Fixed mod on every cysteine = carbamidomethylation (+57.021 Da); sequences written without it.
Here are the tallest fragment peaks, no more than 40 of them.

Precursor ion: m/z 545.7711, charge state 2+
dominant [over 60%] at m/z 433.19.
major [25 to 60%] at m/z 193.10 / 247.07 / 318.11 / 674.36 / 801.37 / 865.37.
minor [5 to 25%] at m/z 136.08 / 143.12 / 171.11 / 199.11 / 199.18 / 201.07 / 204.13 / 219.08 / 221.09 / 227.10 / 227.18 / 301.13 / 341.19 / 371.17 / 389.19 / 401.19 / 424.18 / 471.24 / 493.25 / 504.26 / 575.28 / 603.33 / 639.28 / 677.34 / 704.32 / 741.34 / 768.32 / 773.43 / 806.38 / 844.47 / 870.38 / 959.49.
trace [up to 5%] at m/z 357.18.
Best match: MDAVAVYHGK
Chance of being right: 99%
Modifications: none
Theoretical neutral mass: 1089.5277 Da
Mass error: -0.1 ppm
Explained intensity: 41%
Precursor neutral mass: 1089.528 Da
Order not fixed by the main ion series: G9-K10
Peaks accounted for:
674.36: y6
318.11: b3
247.07: b2
341.19: y3
844.47: y8
504.26: y4
959.49: y9
773.43: y7
603.33: y5
219.08: a2
136.08: Y immonium
471.24: int(AVYH)
204.13: y2
357.18: int(DAVA)

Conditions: Sample conditions: run type: standard. Fragmented using HCD. The peptides are synthetic standards.